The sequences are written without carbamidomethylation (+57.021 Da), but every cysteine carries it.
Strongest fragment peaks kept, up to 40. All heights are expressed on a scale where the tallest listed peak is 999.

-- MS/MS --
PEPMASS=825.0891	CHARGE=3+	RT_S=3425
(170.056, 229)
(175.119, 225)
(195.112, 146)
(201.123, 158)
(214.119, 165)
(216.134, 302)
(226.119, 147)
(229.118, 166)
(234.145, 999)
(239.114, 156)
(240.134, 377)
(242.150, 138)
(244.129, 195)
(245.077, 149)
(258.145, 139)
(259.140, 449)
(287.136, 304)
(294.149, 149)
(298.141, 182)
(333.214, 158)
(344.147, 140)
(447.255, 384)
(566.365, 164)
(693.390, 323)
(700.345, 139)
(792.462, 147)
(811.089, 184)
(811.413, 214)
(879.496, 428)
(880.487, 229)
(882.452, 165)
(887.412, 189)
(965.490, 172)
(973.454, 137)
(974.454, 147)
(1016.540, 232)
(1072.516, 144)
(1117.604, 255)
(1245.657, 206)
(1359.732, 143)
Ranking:
1) (carb)-SGVEKDLDEVLQTHSVFVNVSK - very high, 99%
Elemental formula: C107H173N29O38 | Calculated mass: 2472.2496 Da | Precursor error: -1.7 ppm | Share of listed intensity explained: 72% | Bonds covered: 12 of 21 | Protein: Ribosome maturation protein SBDS (SBDS, Q9Y3A5) | Taxon: Homo sapiens | Measured neutral mass: 2472.245 Da | Residues the ladder does not order: S1-V3, E4-K5, D6-D8, E9-L11, F17-V18, S21-K22
What each peak is:
b2-H2O 170.06
VE-CO internal 201.12
VN internal 214.12
y2-H2O 216.13
VE internal 229.12
y2 234.15
TH internal 239.11
EK-H2O internal 240.13
LQ internal 242.15
KD internal 244.13
DE internal 245.08
EK internal 258.15
a3 259.14
b3 287.14
y3 333.21
DLD internal 344.15
y4 447.26
y6 693.39
y7 792.46
y8 879.50
b8 887.41
y17 2+ 965.49
y9 1016.54
y10 1117.60
y11 1245.66

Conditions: The sample was taken from Homo sapiens. Sample conditions: material: lung tissue; clinical group: lung squamous cell carcinoma tumor; method: label-free LC-MS/MS, Q Exactive, basic reversed-phase fractionation; fraction: bRPLC fraction 02. The protein sample was treated with trypsin for digestion. Fragmentation type: HCD.